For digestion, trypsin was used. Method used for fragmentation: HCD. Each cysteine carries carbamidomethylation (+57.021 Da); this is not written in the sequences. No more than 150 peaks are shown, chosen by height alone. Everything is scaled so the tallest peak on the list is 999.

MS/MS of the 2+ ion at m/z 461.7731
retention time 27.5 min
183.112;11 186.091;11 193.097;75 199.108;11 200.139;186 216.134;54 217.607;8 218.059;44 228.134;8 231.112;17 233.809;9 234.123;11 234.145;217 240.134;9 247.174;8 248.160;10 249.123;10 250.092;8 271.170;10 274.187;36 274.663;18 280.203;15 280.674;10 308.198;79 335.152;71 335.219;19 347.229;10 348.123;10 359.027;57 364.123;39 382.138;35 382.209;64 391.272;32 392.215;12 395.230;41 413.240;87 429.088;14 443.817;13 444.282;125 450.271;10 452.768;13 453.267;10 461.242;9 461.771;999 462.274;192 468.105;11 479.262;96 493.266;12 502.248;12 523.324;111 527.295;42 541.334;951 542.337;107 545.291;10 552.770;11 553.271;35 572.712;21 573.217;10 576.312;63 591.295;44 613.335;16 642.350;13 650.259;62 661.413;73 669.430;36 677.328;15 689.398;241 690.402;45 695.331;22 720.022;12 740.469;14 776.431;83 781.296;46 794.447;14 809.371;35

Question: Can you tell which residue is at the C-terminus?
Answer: K, lysine.

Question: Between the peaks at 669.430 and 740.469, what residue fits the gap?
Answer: Between the peaks lies a gap of 71.039, matching alanine (A), for which the residue mass is 71.037.

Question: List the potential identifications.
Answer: (-17.03)-QAAKPPISK
Certainty: 99%

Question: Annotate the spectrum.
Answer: {"200.139": "int(AK)", "216.134": "y2-H2O", "234.145": "y2", "240.134": "b5^2+", "271.170": "y5^2+", "308.198": "int(PPI)", "335.219": "y6^2+", "347.229": "y3", "382.209": "b4", "395.230": "int(PPIS)", "444.282": "y4", "452.768": "precursor-H2O^2+", "453.267": "precursor-H2O^2+ isotope", "461.771": "precursor^2+", "462.274": "precursor^2+ isotope", "479.262": "b5", "523.324": "y5-H2O", "541.334": "y5", "542.337": "y5 isotope", "576.312": "b6", "669.430": "y6", "689.398": "b7", "690.402": "b7 isotope", "740.469": "y7", "776.431": "b8"}

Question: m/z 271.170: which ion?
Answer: m/z 271.170 is assigned as y5^2+, that is, the last 5 residues (PPISK), charge 2+.